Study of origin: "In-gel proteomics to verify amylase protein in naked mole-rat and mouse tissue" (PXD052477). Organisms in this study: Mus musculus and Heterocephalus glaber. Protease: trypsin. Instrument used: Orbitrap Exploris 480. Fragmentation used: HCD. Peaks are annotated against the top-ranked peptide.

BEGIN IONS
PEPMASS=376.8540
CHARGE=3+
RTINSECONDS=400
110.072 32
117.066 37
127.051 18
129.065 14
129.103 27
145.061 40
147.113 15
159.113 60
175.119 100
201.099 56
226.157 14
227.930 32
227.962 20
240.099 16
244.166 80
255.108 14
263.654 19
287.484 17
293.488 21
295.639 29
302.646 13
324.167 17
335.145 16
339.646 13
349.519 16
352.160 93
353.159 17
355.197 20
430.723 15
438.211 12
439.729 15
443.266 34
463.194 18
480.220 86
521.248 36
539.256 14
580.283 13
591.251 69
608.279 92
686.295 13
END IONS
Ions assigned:
y2 244.166
a2 159.113
b6-H2O 521.248
y4 443.266
Imm-H 110.072
y1-H2O 129.103
y3-NH3 355.197
HGGT internal 353.159
b3 324.167
y1 147.113
y2-H2O 226.157
b6 539.256
b7 686.295
b5 438.211
ID: SVHGGTM[+15.9949]AQPK
Est. probability: 99%
Other possibilities: -
Calculated mass: 1127.5393 Da
Error: +0.7 ppm
Intensity explained: 31%
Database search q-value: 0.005
Protein: Septin (SEPT7, A0A0P6K1A4)
Protein positions: 14-24
Protein's organism: Heterocephalus glaber